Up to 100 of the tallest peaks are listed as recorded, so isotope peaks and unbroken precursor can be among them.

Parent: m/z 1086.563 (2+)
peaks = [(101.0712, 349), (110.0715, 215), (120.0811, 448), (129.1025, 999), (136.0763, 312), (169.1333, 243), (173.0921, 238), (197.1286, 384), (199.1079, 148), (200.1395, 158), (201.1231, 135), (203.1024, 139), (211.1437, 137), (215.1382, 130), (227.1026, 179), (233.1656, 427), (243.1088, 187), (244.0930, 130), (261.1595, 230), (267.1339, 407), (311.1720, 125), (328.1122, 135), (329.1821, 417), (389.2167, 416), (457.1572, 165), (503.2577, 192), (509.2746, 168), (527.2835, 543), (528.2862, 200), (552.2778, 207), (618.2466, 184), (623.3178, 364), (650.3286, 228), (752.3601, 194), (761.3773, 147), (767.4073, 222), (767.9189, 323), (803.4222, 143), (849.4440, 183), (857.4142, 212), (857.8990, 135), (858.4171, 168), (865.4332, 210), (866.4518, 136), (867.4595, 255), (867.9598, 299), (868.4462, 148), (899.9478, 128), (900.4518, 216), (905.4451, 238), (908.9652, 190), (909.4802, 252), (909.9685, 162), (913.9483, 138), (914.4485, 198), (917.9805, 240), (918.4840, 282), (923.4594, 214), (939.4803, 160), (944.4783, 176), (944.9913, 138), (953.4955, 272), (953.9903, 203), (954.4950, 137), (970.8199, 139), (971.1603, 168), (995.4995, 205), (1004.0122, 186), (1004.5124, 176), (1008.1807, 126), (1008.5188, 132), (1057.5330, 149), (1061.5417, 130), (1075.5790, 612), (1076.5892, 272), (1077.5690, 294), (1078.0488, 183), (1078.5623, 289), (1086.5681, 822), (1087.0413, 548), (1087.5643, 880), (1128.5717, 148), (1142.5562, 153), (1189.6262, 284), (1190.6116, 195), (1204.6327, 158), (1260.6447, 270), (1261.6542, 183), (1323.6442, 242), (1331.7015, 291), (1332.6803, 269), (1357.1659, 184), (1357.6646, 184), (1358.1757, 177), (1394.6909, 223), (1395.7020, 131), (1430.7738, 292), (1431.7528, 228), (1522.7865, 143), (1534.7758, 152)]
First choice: FLQNFKAGARALTDAETATF, secure, 99%
Molecular formula: C98H150N26O30
Matched intensity: 28%
Bond coverage: 11 of 19
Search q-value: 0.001
Order not fixed by the main ion series: F1-L2, G8-D14, A15-E16
Peak identities:
y2	267.13
y13	1323.64
y14	1394.69
y15	1522.79
b2	261.16
b3	389.22
b4	503.26
b5	650.33
b14++	767.41
b16++	867.46
b17++	917.98
b18++	953.50
b19++	1004.01
b17-H2O++	908.97
b18-H2O++	944.48
b19-NH3++	995.50
a2	233.17
precursor-H2O++	1077.57
precursor-NH3++	1078.05
immonium Q	101.07
immonium F	120.08
b16++ isotope	867.96
b17++ isotope	918.48
b18++ isotope	953.99
b18++ 2nd isotope	954.50
b19++ isotope	1004.51
y14 isotope	1395.70

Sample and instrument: The analysed material came from Siniperca chuatsi. Conditions of this sample: material: fermented fish (Chouguiyu); treatment: spontaneous fermentation; time: 8 days fermentation; extract: peptide extract (0.01 M HCl, ethanol deproteinised). Prep note: protease digestion skipped. For these measurements the instrument was Q Exactive HF and fragmentation was done by HCD.